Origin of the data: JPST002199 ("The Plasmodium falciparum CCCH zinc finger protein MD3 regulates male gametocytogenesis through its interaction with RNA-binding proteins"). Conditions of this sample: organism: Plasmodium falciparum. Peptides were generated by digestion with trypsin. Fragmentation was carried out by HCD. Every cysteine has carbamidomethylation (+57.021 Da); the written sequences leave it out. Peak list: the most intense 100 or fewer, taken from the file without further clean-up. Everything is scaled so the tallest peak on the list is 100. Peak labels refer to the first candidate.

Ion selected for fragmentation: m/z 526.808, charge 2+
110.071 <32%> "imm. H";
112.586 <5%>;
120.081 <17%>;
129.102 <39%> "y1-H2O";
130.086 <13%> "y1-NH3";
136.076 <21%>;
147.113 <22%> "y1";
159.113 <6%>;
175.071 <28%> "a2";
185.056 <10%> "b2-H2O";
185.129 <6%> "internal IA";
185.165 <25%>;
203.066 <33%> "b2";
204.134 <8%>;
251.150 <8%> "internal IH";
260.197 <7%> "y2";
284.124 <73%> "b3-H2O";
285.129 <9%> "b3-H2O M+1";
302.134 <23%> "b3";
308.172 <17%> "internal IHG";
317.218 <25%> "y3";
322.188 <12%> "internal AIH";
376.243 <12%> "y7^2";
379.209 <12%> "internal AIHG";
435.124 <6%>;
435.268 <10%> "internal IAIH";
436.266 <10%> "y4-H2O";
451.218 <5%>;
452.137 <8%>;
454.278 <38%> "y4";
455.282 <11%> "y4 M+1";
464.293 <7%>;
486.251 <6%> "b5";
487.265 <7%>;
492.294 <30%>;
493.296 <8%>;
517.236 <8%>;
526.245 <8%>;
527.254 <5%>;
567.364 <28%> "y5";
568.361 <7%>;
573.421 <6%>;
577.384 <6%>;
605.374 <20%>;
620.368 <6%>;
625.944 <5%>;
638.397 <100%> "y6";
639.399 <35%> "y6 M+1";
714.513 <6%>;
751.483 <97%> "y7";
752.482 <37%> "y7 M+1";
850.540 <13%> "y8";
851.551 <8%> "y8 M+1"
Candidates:
* DSVIAIHGIK, probability 99%
PTMs: none
Elemental formula: C47H81N13O14
Monoisotopic mass: 1051.6026 Da
Bond coverage: 8 of 9
Precursor neutral mass: 1051.601 Da